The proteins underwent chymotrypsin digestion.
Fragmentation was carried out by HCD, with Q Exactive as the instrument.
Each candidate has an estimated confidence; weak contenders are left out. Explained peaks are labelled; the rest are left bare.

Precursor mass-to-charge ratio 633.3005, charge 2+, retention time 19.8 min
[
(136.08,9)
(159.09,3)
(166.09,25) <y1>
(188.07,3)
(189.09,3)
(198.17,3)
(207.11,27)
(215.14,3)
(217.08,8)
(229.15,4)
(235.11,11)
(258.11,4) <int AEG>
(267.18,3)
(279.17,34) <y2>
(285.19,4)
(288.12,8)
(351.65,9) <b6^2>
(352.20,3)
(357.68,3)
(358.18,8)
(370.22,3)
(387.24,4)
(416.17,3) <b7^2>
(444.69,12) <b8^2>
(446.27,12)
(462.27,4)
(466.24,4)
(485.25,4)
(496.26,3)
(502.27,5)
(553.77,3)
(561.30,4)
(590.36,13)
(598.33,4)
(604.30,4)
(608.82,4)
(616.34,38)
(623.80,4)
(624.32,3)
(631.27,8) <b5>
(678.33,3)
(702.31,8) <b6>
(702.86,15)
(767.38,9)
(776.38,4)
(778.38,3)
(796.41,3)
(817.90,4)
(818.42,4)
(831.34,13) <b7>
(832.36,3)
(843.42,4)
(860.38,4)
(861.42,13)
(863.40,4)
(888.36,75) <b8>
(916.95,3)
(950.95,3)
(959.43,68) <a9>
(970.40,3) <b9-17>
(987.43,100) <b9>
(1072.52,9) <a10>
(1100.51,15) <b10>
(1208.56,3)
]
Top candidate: RGEC[Carbamidomethyl]QAEGVLF [very strong]
Theoretical neutral mass: 1264.5870 Da | Precursor error: -0.5 ppm | Explained intensity: 57% | Peptide ends: one end was not made by the enzyme | Order not shown by the fragments: R1-Q5